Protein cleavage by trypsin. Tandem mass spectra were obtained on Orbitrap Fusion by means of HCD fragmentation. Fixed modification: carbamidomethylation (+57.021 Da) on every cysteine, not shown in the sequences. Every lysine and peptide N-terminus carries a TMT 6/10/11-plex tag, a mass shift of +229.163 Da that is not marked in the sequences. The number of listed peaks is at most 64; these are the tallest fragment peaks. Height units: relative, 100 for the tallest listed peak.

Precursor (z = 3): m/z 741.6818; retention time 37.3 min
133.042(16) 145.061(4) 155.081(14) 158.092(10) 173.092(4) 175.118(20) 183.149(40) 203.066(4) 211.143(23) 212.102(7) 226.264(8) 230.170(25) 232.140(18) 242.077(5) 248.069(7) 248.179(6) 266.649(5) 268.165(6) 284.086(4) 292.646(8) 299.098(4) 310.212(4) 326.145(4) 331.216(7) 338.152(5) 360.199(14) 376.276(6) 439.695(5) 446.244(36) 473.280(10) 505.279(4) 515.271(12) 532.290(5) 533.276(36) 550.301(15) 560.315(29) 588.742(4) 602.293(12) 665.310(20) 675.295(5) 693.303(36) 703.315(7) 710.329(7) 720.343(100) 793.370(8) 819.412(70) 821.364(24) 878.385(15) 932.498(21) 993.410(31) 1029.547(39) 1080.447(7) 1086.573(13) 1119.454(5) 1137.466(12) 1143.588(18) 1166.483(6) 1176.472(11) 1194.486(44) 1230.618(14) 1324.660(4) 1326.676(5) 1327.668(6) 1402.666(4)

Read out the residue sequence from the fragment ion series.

For the precursor at m/z 741.6818 in charge state 3+, the neutral mass is 2222.024 Da.

y-ion series, C-terminus onward, starting at 19.018 (water plus a proton):
y1 175.118: +156.100 = R
y2 232.140: +57.022 = G
y3 360.199: +128.059 = Q
y4 473.280: +113.081 = L/I
y5 560.315: +87.035 = S
y6 720.343: +160.028 = C(+57.02)
y7 819.412: +99.069 = V
y8 932.498: +113.086 = L/I
y9 1029.547: +97.049 = P
y10 1086.573: +57.026 = G
y11 1143.588: +57.015 = G
y12 1230.618: +87.030 = S
y14 1402.666: +172.048 = possibly D + G (order not shown)
Last y ion to whole peptide (MH+): 820.36 = an open gap

Take a proton (1.007) as the start and read the b series from the N-terminus:
b1 331.216: +330.209 = T with the terminal +229.16
b2 446.244: +115.028 = D
b3 533.276: +87.032 = S
b4 693.303: +160.027 = C(+57.02)
b5 821.364: +128.061 = Q
b6 878.385: +57.021 = G
b7 993.410: +115.025 = D
b8 1080.447: +87.037 = S
b9 1137.466: +57.019 = G
b10 1194.486: +57.020 = G

The peptide assignment is TDSCQGDSGGPLVCSLQGR, for which the calculated mass is 2222.026 Da. Telling L from I takes more than these masses.

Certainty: very high
Labelled peaks: 133.042 [Imm-C(cam)]; 145.061 [SG internal]; 155.081 [GP internal]; 158.092 [y1-17]; 175.118 [y1]; 183.149 [PL-28 internal]; 203.066 [DS internal]; 211.143 [PL internal]; 212.102 [GGP internal]; 230.170 [whole tag]; 232.140 [y2]; 248.069 [SC internal]; 268.165 [GPL internal]; 310.212 [PLV internal]; 331.216 [b1]; 360.199 [y3]; 446.244 [b2]; 473.280 [y4]; 505.279 [a3]; 515.271 [y9^2]; 533.276 [b3]; 560.315 [y5]; 665.310 [a4]; 675.295 [b4-18]; 693.303 [b4]; 703.315 [y6-17]; 720.343 [y6]; 793.370 [a5]; 819.412 [y7]; 821.364 [b5]; 878.385 [b6]; 932.498 [y8]; 993.410 [b7]; 1029.547 [y9]; 1080.447 [b8]; 1086.573 [y10]; 1119.454 [b9-18]; 1137.466 [b9]; 1143.588 [y11]; 1166.483 [a10]; 1176.472 [b10-18]; 1194.486 [b10]; 1230.618 [y12]; 1402.666 [y14]